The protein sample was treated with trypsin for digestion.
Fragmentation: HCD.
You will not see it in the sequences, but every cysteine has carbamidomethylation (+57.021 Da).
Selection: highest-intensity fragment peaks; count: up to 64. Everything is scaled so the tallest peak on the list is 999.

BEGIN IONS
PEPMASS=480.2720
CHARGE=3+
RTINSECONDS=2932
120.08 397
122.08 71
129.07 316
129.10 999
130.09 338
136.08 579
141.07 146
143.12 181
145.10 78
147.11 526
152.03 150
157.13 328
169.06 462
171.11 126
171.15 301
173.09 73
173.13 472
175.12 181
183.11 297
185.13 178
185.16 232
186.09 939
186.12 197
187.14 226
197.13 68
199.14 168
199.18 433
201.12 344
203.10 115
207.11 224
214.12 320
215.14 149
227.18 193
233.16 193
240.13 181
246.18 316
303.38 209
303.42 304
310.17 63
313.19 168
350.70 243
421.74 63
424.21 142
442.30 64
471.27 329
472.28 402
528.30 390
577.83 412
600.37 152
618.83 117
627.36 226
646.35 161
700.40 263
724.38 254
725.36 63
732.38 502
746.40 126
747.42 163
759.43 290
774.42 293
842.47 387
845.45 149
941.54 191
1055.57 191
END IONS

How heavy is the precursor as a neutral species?
Using (m/z − 1.00728) × 3, the mass is 1437.794 Da.

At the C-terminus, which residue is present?
K, that is, lysine.

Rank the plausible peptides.
GQVVNVNQKPEVK [secure]

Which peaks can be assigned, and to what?
y1 = 147.11, y2 = 246.18, y4 = 472.28, y5 = 600.37, y7 = 842.47, y7++ = 421.74, y8 = 941.54, y8++ = 471.27, y9 = 1055.57, y9++ = 528.30, y10++ = 577.83, y11++ = 627.36, b2 = 186.09, y1-H2O = 129.10, y1-NH3 = 130.09, b2-NH3 = 169.06, internal VVN = 313.19